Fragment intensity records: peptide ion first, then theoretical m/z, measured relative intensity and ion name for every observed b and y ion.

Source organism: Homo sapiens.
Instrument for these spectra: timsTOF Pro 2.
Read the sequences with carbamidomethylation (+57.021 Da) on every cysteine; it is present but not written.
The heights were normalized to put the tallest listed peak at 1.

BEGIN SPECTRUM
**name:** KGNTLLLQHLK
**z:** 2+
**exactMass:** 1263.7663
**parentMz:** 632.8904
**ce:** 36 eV
M/Z rel_int annotation
397.256 0.77 y3
401.214 1.00 b4
514.298 0.68 b5
638.398 0.09 y5
751.482 0.08 y6
864.567 0.70 y7
868.525 0.52 b8
1005.584 0.61 b9
1118.668 0.08 b10
END SPECTRUM

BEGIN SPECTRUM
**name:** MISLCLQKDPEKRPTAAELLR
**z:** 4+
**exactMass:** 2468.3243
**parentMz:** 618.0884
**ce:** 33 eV
M/Z rel_int annotation
332.164 0.22 b3
401.287 0.16 y3
577.854 0.72 y10 2+
601.367 0.32 y5
605.279 0.14 b5
642.375 0.41 y11 2+
672.404 0.31 y6
690.902 1.00 y12 2+
718.363 0.11 b6
748.415 0.34 y13 2+
773.452 0.20 y7
812.462 0.33 y14 2+
846.421 0.24 b7
848.947 0.08 b14 2+
870.504 0.25 y8
876.492 0.23 y15 2+
933.034 0.32 y16 2+
1013.049 0.41 y17 2+
1089.543 0.22 b9
END SPECTRUM

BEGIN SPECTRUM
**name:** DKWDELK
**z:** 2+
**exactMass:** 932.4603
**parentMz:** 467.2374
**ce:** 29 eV
M/Z rel_int annotation
244.129 0.36 b2
260.197 0.27 y2
389.239 0.60 y3
430.208 0.38 b3
504.266 0.82 y4
545.235 0.80 b4
674.278 0.46 b5
690.346 1.00 y5
787.362 0.24 b6
END SPECTRUM

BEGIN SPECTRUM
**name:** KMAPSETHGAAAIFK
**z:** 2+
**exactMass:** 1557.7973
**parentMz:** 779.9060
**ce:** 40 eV
M/Z rel_int annotation
515.265 0.64 b5
549.340 0.64 y5
745.355 0.75 b7
814.457 0.75 y8
882.414 0.88 b8
915.505 0.51 y9
1081.510 0.85 b11
1131.579 1.00 y11
1228.632 0.71 y12
1265.631 0.13 b13
1299.669 0.29 y13
END SPECTRUM

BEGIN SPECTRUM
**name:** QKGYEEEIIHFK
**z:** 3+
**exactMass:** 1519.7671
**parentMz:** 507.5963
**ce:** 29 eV
M/Z rel_int annotation
272.666 0.65 y4 2+
294.181 0.56 y2
431.240 0.37 y3
544.324 1.00 y4
606.288 0.35 b5
632.814 0.48 y10 2+
657.408 0.33 y5
696.862 0.14 y11 2+
786.451 0.50 y6
864.373 0.98 b7
915.493 0.51 y7
977.457 0.34 b8
1044.536 0.54 y8
1392.716 0.06 y11
END SPECTRUM

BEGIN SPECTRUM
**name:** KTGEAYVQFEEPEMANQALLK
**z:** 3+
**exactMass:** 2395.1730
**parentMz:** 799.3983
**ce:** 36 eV
M/Z rel_int annotation
416.214 0.51 b4
444.318 0.31 y4
512.759 0.72 b9 2+
557.800 1.00 y10 2+
572.377 0.14 y5
577.280 0.40 b10 2+
622.321 0.43 y11 2+
641.801 0.99 b11 2+
650.314 0.39 b6
686.420 0.43 y6
690.328 0.37 b12 2+
749.383 0.41 b7
754.849 0.39 b13 2+
757.457 0.42 y7
760.377 0.44 y13 2+
820.369 0.63 b14 2+
824.406 0.87 y14 2+
877.441 0.44 b8
888.497 0.22 y8
1017.540 0.25 y9
1024.510 0.42 b9
1068.999 0.28 b19 2+
1114.593 0.35 y10
1125.541 0.06 b20 2+
1153.552 0.54 b10
1243.635 0.22 y11
1282.595 0.36 b11
1372.678 0.41 y12
1519.746 0.34 y13
END SPECTRUM

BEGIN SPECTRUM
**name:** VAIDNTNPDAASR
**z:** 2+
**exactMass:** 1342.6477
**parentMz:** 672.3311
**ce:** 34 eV
M/Z rel_int annotation
333.188 0.86 y3
616.305 0.41 y6
730.348 0.74 y7
831.396 0.58 y8
945.438 0.59 y9
1011.474 1.00 b10
1060.465 0.43 y10
END SPECTRUM

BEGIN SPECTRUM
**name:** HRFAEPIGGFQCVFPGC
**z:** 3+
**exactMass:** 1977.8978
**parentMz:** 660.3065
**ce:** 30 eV
M/Z rel_int annotation
333.123 1.00 y3
426.230 0.04 b7 2+
480.191 0.48 y4
620.815 0.56 b11 2+
641.315 0.27 b5
700.830 0.53 b12 2+
739.290 0.20 y6
750.364 0.45 b13 2+
823.898 0.46 b14 2+
867.349 0.25 y7
900.936 0.33 b16 2+
908.474 0.34 b8
965.495 0.37 b9
1014.417 0.28 y8
1112.564 0.19 b10
1240.622 0.13 b11
END SPECTRUM

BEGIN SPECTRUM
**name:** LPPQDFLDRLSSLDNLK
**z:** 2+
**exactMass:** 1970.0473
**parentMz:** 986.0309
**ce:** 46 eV
M/Z rel_int annotation
436.255 0.77 b4
489.267 0.90 y4
889.499 0.82 y8
926.462 1.00 b8
1597.822 0.45 b14
END SPECTRUM

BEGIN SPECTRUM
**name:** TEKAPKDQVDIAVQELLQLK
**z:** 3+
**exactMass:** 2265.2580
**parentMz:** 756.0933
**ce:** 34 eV
M/Z rel_int annotation
260.197 0.17 y2
359.193 0.17 b3
388.255 0.38 y3
430.230 0.37 b4
436.266 0.45 y7 2+
449.735 0.44 b8 2+
485.800 0.19 y8 2+
499.269 0.41 b9 2+
501.340 0.25 y4
521.319 0.39 y9 2+
527.282 0.29 b5
556.783 0.98 b10 2+
613.325 0.47 b11 2+
614.424 0.33 y5
648.843 1.00 b12 2+
655.377 0.30 b6
698.378 0.43 b13 2+
743.466 0.26 y6
762.407 0.43 b14 2+
770.404 0.33 b7
826.928 0.17 b15 2+
871.525 0.43 y7
883.470 0.31 b16 2+
898.463 0.09 b8
919.025 0.33 y16 2+
940.012 0.19 b17 2+
954.544 0.23 y17 2+
970.593 0.82 y8
997.531 0.16 b9
1004.042 0.20 b18 2+
1018.591 0.36 y18 2+
1041.630 0.41 y9
1060.583 0.24 b19 2+
1112.558 0.38 b10
1154.714 0.05 y10
1225.642 0.20 b11
1269.741 0.16 y11
1296.679 0.09 b12
1395.748 0.14 b13
END SPECTRUM

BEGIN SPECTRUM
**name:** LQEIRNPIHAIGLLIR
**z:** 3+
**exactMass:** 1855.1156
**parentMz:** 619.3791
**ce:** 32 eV
M/Z rel_int annotation
288.203 0.38 y2
426.240 0.76 b7 2+
446.790 0.78 y8 2+
482.782 0.87 b8 2+
551.312 0.45 b9 2+
551.858 0.53 y10 2+
571.393 0.99 y5
586.830 0.67 b10 2+
640.378 0.07 b5
643.372 0.91 b11 2+
671.883 0.61 b12 2+
684.477 0.57 y6
686.930 0.70 y12 2+
743.472 0.70 y13 2+
754.421 0.98 b6
755.514 0.60 y7
784.967 1.00 b14 2+
807.994 0.62 y14 2+
851.473 0.46 b7
872.023 0.70 y15 2+
892.573 0.78 y8
964.557 0.33 b8
1102.709 0.50 y10
END SPECTRUM

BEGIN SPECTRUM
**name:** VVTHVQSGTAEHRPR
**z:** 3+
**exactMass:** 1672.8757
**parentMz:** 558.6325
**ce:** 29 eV
M/Z rel_int annotation
283.169 0.49 y4 2+
437.251 0.58 b4
505.760 0.45 y9 2+
569.789 1.00 y10 2+
619.323 0.55 y11 2+
687.853 0.36 y12 2+
738.377 0.52 y13 2+
END SPECTRUM

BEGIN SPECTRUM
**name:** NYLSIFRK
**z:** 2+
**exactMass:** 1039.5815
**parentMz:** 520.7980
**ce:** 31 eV
M/Z rel_int annotation
278.114 0.65 b2
391.198 0.54 b3
450.282 0.36 y3
650.398 1.00 y5
763.482 0.56 y6
926.546 0.41 y7
END SPECTRUM

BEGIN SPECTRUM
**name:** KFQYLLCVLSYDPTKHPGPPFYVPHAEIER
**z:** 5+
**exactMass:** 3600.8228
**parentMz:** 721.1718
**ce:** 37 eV
M/Z rel_int annotation
340.692 0.67 b5 2+
397.234 0.35 b6 2+
417.246 0.72 y3
426.222 0.49 y7 2+
567.293 0.41 b4
617.325 0.45 y5
680.377 0.80 b5
727.875 1.00 y12 2+
793.461 0.17 b6
804.912 0.52 y14 2+
851.437 0.43 y7
873.442 0.46 y15 2+
950.505 0.68 y8
953.491 0.49 b7
1052.560 0.65 b8
1094.053 0.43 y19 2+
1113.569 0.37 y9
1165.644 0.28 b9
1171.604 0.37 b20 2+
1275.642 0.98 y22 2+
1357.690 0.33 y11
END SPECTRUM